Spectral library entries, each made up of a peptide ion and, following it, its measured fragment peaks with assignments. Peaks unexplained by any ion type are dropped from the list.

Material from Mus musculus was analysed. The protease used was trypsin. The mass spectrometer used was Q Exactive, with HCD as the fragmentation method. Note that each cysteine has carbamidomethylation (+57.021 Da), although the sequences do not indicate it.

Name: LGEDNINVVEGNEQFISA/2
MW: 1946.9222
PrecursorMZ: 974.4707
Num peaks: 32
120.081 476 immonium F
173.128 128 int(IS-CO)
177.087 301 y2
201.124 271 int(IS)
228.135 87 int(NI)
233.165 267 int(FI-CO)
258.108 108 int(EQ)
261.161 119 int(FI)
276.136 64 int(QF)
283.105 85 int(EGN-H2O)
301.116 128 int(EGN)
343.160 112 int(DNI)
372.151 83 int(NEQ)
415.183 117 b4
416.141 96 int(GEDN)
429.173 150 int(GNEQ)
430.157 101 int(EGNE)
512.200 294 b5-NH3
529.228 512 b5
625.287 424 b6-NH3
642.311 379 b6
739.328 340 b7-NH3
756.352 296 b7
837.418 102 b8-H2O
838.398 613 b8-NH3
855.423 999 b8
937.466 267 b9-NH3
954.490 626 b9
1066.512 140 b10-NH3
1083.532 315 b10
1237.573 118 b12-NH3
1511.693 117 b14
Confidence in the match: near certain, 99%